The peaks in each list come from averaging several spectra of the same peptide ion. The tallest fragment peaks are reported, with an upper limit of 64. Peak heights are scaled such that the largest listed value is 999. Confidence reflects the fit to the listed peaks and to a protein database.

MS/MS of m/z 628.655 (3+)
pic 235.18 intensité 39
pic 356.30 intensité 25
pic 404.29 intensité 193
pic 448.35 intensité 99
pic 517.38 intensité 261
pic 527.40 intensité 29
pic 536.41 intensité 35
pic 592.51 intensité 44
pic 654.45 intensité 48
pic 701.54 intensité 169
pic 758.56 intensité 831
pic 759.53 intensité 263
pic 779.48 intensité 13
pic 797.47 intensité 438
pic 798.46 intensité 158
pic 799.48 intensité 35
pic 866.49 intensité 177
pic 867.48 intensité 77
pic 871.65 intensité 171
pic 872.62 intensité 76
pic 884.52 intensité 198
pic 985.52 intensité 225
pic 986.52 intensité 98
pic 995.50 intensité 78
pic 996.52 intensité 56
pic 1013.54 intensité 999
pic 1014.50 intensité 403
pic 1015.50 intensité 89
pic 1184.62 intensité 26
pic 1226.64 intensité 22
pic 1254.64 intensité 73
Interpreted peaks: 404.29 y4; 517.38 y5 +I; 701.54 y7 +AL; 758.56 y8 +G; 871.65 y9 +I; 448.35 b3 +RYQ; 797.47 b6 +SFD; 884.52 b7 +S; 1013.54 b8 +E; 592.51 b10(2+) +IG; 1254.64 b11 +A; 1184.62 y12-18; 779.48 b6-18; 866.49 b7-18; 995.50 b8-18; 654.45 a5; 985.52 a8; 1226.64 a11; 759.53 y8+i; 798.46 b6+i; 872.62 y9+i; 1014.50 b8+i
Potential peptides:
1. RYQSFDSEIGALIEAGK - 99%
Molecular formula: C83H130N22O28 | Monoisotopic mass: 1882.9425 Da | Bond coverage: 9 of 16 | Order not shown by the fragments: R1-Q3, S4-D6, E14-K17

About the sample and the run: Sample origin: Zea mays. Precursor fragmentation: HCD. Fragment masses are of low resolution, good to about 0.5 m/z.